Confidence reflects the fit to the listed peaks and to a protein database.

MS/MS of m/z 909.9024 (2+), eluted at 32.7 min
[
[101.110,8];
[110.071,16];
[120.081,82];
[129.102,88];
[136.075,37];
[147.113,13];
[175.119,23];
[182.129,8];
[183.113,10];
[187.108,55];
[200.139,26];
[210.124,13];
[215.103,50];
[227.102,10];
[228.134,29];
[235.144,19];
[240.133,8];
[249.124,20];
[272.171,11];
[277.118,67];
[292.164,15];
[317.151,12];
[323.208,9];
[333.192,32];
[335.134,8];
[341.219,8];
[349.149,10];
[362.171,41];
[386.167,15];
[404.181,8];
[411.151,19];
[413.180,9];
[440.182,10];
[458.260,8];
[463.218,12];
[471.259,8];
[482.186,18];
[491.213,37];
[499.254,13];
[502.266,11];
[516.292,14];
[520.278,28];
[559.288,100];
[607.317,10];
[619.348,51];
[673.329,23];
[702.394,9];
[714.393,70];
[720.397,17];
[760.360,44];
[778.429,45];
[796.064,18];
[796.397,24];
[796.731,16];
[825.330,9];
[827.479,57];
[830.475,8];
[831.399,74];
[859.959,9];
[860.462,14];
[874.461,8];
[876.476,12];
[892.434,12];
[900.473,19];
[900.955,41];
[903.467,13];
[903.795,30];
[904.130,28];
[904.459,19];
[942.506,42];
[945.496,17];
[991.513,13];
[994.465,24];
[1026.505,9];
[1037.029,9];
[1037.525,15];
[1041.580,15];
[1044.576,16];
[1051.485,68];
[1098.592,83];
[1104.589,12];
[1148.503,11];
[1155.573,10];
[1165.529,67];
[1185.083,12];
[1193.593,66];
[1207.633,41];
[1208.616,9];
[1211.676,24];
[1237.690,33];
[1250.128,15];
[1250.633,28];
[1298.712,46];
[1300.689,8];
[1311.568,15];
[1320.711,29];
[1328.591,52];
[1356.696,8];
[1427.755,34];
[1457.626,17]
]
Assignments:
120.081 → immonium F
129.102 → y1-H2O
136.075 → immonium Y
147.113 → y1
187.108 → a2
215.103 → b2
333.192 → y2
335.134 → internal YNG
362.171 → b3
413.180 → internal PEW
440.182 → internal FEY
463.218 → a4
491.213 → b4
559.288 → y4
673.329 → y5
760.360 → y6
831.399 → y7
994.465 → y8
1051.485 → y9
1148.503 → y10-NH3
1165.529 → y10
1311.568 → y11-NH3
1328.591 → y11
1457.626 → y12
Peptide: DVFEYNGYASNPEWK
Confidence: 99%
Mods: none | Theoretical neutral mass: 1817.7897 Da | Protein match: Sulfatase (Amuc_0451, B2UNH7) | Protein positions: 191-205

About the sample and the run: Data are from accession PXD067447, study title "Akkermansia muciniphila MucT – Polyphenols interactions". The biological source of the sample is Akkermansia muciniphila ATCC BAA-835. Experimental condition: strain: MucT (ATCC BAA-835); material: cells; medium: basal medium; treatment: vehicle control; time: 21 h. Protein digestion was performed with trypsin. Instrument and fragmentation method: Orbitrap Exploris 480, HCD.